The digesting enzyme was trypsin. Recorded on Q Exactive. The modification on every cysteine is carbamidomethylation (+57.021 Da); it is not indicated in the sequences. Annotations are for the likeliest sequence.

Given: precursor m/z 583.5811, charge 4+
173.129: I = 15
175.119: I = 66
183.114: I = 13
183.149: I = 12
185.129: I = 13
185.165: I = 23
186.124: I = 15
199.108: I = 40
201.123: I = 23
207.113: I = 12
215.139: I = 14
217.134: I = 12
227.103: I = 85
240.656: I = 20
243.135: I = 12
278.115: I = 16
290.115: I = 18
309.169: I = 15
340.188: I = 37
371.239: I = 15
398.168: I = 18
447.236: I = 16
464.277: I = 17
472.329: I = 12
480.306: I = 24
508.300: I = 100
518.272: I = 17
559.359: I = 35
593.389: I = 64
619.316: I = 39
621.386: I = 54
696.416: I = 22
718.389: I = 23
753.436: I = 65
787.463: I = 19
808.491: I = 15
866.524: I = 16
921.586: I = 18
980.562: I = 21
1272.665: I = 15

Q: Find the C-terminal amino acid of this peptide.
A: Arginine, symbol R.

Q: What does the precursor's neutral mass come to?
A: 2330.295 Da = 4 × (m/z − 1.00728).

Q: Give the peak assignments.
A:
y1: 175.119
y4: 472.329
y5: 559.359
y6: 696.416
y7: 753.436
y8: 866.524
y9: 980.562
y11: 1272.665
b3: 371.239
b3^2+: 186.124
b4: 508.300
b5: 621.386
a4: 480.306
a5: 593.389
int. SI-CO: 173.129
int. SI-H2O: 183.114
int. IA: 185.129
int. PE-CO: 199.108
int. SI: 201.123
int. LT: 215.139
int. PE: 227.103
int. EI: 243.135
int. YN: 278.115
int. IPE: 340.188

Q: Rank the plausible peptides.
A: RLTHIPEIVEYNIGHSIIAR, secure, 99%